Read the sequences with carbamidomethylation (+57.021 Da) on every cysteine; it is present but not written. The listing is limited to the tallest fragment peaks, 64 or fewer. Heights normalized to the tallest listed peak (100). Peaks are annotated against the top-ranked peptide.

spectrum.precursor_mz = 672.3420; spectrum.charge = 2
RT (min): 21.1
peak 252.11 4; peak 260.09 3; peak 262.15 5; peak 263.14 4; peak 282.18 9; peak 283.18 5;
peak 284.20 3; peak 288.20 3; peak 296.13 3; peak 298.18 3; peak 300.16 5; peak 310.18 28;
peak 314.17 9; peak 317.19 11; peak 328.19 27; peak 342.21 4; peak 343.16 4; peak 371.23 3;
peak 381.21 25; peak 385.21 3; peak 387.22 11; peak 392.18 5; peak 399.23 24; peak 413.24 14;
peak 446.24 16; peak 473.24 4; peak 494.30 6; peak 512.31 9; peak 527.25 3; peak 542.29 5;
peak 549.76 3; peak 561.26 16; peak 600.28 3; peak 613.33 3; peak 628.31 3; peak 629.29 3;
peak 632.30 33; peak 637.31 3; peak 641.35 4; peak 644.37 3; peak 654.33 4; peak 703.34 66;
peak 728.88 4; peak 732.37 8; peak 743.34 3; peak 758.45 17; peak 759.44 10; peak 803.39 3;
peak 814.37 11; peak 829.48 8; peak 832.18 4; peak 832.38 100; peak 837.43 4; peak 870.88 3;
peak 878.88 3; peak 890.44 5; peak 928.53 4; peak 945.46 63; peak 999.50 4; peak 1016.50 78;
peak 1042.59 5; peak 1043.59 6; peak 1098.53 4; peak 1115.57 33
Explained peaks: 317.19 -> y3 +ARA; 446.24 -> y4 +E; 561.26 -> y5 +D; 632.30 -> y6 +A; 703.34 -> y7 +A; 832.38 -> y8 +E; 945.46 -> y9 +L; 473.24 -> y9++; 1016.50 -> y10 +A; 1115.57 -> y11 +V; 328.19 -> b3 +EVV; 399.23 -> b4 +A; 512.31 -> b5 +L; 641.35 -> b6 +E; 1098.53 -> b11; 343.16 -> y7-H2O++; 814.37 -> y8-H2O; 310.18 -> b3-H2O; 381.21 -> b4-H2O; 494.30 -> b5-H2O; 371.23 -> a4; 284.20 -> int(VAL); 314.17 -> int(ALE); 385.21 -> int(ALEA); 413.24 -> int(VALE)
Candidate: EVVALEAADEARA
Match probability: 0.99
Bonds covered: 10 of 12 | Source protein: Heat shock protein 70 family protein (MXAN_5323, Q1D1K0) | Protein's organism: Myxococcus xanthus | Peptide ends: one end was not made by the enzyme

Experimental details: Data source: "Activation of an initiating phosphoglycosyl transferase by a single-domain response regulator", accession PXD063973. The sample derives from Myxococcus xanthus DK 1622. Sample conditions: strain: DK1622 background; material: cells. Proteins were proteolysed with trypsin. The spectra come from Orbitrap Exploris 480, and fragmentation was by HCD.